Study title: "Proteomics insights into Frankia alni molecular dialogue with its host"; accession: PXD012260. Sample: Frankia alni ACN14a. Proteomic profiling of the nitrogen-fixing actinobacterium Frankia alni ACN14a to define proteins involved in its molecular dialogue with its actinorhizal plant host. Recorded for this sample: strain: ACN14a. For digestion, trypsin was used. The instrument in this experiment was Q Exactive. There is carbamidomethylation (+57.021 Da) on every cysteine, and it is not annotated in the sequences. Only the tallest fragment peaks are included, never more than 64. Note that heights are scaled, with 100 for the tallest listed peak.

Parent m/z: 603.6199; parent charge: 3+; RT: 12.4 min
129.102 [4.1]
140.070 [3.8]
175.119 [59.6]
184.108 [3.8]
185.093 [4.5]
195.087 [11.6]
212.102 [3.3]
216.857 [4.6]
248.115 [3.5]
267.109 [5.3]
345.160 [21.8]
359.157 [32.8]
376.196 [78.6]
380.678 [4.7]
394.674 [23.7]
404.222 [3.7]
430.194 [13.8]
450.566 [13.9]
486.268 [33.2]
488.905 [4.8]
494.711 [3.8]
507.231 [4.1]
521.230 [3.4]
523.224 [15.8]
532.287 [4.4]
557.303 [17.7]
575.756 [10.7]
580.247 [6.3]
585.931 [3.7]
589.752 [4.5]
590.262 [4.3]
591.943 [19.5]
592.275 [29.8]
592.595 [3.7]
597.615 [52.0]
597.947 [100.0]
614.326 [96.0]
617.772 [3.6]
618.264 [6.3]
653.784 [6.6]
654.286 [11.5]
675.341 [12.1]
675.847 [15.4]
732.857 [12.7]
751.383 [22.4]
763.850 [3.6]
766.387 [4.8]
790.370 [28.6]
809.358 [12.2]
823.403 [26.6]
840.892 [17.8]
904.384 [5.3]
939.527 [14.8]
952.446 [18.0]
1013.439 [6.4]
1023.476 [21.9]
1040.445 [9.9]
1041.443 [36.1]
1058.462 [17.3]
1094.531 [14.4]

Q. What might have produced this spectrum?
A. QTDDGRFTHHGAPVDR
Match confidence: 99%

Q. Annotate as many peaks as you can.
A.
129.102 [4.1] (none)
140.070 [3.8] (none)
175.119 [59.6] (y1)
184.108 [3.8] (none)
185.093 [4.5] (none)
195.087 [11.6] (int HG)
212.102 [3.3] (b2-H2O)
216.857 [4.6] (none)
248.115 [3.5] (none)
267.109 [5.3] (none)
345.160 [21.8] (none)
359.157 [32.8] (none)
376.196 [78.6] (y7^2+)
380.678 [4.7] (none)
394.674 [23.7] (none)
404.222 [3.7] (none)
430.194 [13.8] (none)
450.566 [13.9] (none)
486.268 [33.2] (y4)
488.905 [4.8] (y13^3+)
494.711 [3.8] (none)
507.231 [4.1] (none)
521.230 [3.4] (none)
523.224 [15.8] (none)
532.287 [4.4] (none)
557.303 [17.7] (y5)
575.756 [10.7] (none)
580.247 [6.3] (none)
585.931 [3.7] (none)
589.752 [4.5] (b10-NH3^2+)
590.262 [4.3] (none)
591.943 [19.5] (none)
592.275 [29.8] (none)
592.595 [3.7] (none)
597.615 [52.0] (p-H2O^3+)
597.947 [100.0] (p-NH3^3+)
614.326 [96.0] (y6)
617.772 [3.6] (b11-H2O^2+)
618.264 [6.3] (b11-NH3^2+)
653.784 [6.6] (b12-NH3^2+)
654.286 [11.5] (none)
675.341 [12.1] (y12^2+)
675.847 [15.4] (y12^2+ iso1)
732.857 [12.7] (y13^2+)
751.383 [22.4] (y7)
763.850 [3.6] (none)
766.387 [4.8] (none)
790.370 [28.6] (y14^2+)
809.358 [12.2] (b15-NH3^2+)
823.403 [26.6] (none)
840.892 [17.8] (y15^2+)
904.384 [5.3] (b8-NH3)
939.527 [14.8] (none)
952.446 [18.0] (none)
1013.439 [6.4] (none)
1023.476 [21.9] (none)
1040.445 [9.9] (b9-H2O)
1041.443 [36.1] (b9-NH3)
1058.462 [17.3] (b9)
1094.531 [14.4] (none)
Apparently also in the isolation window: HEQGAGHAAEGYAQATGR, 3+, precursor 604.28. Ions: b2 267.109, y4 404.222, b5 523.224, y5 532.287, b6 580.247, y7 766.387, y8 823.403, y9 952.446